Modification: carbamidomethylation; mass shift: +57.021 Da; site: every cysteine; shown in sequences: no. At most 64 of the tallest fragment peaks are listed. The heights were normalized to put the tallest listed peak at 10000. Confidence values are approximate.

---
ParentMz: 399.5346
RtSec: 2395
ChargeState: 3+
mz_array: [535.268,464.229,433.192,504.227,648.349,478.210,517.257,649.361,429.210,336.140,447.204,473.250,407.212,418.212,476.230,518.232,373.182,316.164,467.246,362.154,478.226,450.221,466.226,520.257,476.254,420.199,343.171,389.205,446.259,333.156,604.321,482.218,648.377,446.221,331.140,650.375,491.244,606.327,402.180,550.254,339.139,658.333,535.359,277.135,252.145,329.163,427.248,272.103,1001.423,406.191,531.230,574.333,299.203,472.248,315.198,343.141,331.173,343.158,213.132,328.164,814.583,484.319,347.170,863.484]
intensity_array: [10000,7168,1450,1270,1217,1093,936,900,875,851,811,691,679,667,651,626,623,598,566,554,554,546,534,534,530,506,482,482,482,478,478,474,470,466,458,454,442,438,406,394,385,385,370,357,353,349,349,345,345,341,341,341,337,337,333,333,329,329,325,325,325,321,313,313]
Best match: FGMAAALAGTMR (confidence 0.99)
Modifications: none
Elemental formula: C51H85N15O14S2
Theoretical neutral mass: 1195.5842 Da
Precursor mass error: -1.8 ppm
Matched intensity: 51%
Bond coverage: 6 of 11
Source protein: Very long-chain specific acyl-CoA dehydrogenase, mitochondrial (ACADVL, P49748)
Location: 342-353
Protein's organism: Homo sapiens
Precursor neutral mass: 1195.582 Da
Stretches of unproven order: F1-M3, T10-R12
What each peak is: 316.164 y(6)-17(2+) | 336.140 b(3) | 407.212 y(3) | 446.221 y(4)-18 | 447.204 y(4)-17 | 450.221 a(5) | 464.229 y(4) | 478.210 b(5) | 517.257 y(5)-18 | 518.232 y(5)-17 | 531.230 b(6)-18 | 535.268 y(5) | 648.349 y(6)

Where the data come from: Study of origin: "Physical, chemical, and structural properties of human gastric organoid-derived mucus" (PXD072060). The study's record names Homo sapiens and Sus scrofa domesticus. Mucus proteins digested with S-Trap; nanoLC on a μPAC column (water/80% acetonitrile, 0.1% formic acid, 95 min gradient) with a Vanquish Neo coupled to a timsTOF Pro in PASEF mode. Proteolysis was carried out with trypsin. Run on Bruker Daltonics timsTOF series.